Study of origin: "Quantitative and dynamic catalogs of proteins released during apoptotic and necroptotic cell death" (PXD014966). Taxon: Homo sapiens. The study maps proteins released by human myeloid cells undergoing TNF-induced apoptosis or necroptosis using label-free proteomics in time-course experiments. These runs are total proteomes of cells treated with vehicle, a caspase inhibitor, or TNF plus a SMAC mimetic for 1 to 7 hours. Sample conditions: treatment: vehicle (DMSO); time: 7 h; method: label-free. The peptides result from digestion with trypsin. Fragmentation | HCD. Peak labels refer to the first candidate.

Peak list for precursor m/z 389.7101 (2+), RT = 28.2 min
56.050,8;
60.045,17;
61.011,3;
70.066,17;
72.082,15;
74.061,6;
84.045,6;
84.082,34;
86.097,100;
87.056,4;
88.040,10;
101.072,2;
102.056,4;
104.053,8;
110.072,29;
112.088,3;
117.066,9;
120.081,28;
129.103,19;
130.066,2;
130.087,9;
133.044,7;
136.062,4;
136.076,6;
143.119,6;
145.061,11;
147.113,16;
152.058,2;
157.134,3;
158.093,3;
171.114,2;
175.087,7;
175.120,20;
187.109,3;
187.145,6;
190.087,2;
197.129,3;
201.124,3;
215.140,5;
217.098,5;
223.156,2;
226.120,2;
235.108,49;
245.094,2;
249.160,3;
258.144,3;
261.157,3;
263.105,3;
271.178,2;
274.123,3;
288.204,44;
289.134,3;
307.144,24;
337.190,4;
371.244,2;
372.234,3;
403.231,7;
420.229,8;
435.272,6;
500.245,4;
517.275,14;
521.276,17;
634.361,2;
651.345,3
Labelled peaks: 147.113 y1, 307.144 y2, 420.229 y3, 521.276 y4, 634.361 y5, 145.061 b2, 258.144 b3, 129.103 y1-H2O, 130.087 y1-NH3, 289.134 y2-H2O, 337.190 y6-H2O^2, 60.045 a1, 117.066 a2, 74.061 imm(T), 84.082 imm(K-NH3), 86.097 imm(L/I), 133.044 imm(C(cam))
Proposed peptide: SGLTLC[Carbamidomethyl]K, 98%
Modified residues: carbamidomethylation on C6
Chemical formula: C32H59N9O11S
Bonds covered: 5 of 6
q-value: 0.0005
Source protein: Cathepsin D (CTSD, P07339)
Residues: 281-287
Taxon: Homo sapiens
Order taken from the database: S1-G2